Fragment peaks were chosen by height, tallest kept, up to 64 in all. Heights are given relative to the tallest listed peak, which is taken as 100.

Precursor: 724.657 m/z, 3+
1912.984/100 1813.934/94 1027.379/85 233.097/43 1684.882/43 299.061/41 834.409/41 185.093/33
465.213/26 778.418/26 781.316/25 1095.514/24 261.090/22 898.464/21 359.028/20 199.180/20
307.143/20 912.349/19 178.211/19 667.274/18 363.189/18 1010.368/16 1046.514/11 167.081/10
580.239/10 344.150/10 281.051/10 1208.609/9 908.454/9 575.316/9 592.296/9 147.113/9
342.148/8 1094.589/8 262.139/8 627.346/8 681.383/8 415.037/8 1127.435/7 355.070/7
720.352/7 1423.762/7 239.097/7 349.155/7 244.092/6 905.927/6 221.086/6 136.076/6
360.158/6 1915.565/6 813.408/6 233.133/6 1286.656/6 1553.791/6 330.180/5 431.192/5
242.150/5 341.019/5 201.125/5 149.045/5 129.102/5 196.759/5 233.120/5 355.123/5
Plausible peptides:
- LLQGYVENEVDMNSDGTC[Carbamidomethyl]K (99%)
PTMs: carbamidomethylation on C18
Formula: C89H142N24O35S2
Monoisotopic mass: 2170.9511 Da
Source protein: Uncharacterized protein LOC113498483 isoform X1 (LOC113498483, A0A7E5W108)
Position in protein: 296-314
Species: Trichoplusia ni
Observed mass: 2170.949 Da
Residues whose order the peaks leave open: L1-Y5, V6-E9, G16-T17
Peak labels:
| m/z | ion |
|---|---|
| 1027.379 | y9 |
| 465.213 | y4 |
| 781.316 | y7 |
| 199.180 | a2 |
| 307.143 | y2 |
| 912.349 | y8 |
| 667.274 | y6 |
| 1010.368 | y9-NH3 |
| 1046.514 | b9 |
| 580.239 | y5 |
| 575.316 | b5 |
| 147.113 | y1 |
| 136.076 | imm(Y) |
| 129.102 | y1-H2O |

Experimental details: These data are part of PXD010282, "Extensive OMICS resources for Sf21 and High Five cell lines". The study's record names Spodoptera frugiperda and Trichoplusia ni. Protease used: trypsin. Fragment m/z values are singly charged equivalents where a charge could be assigned, and as recorded otherwise.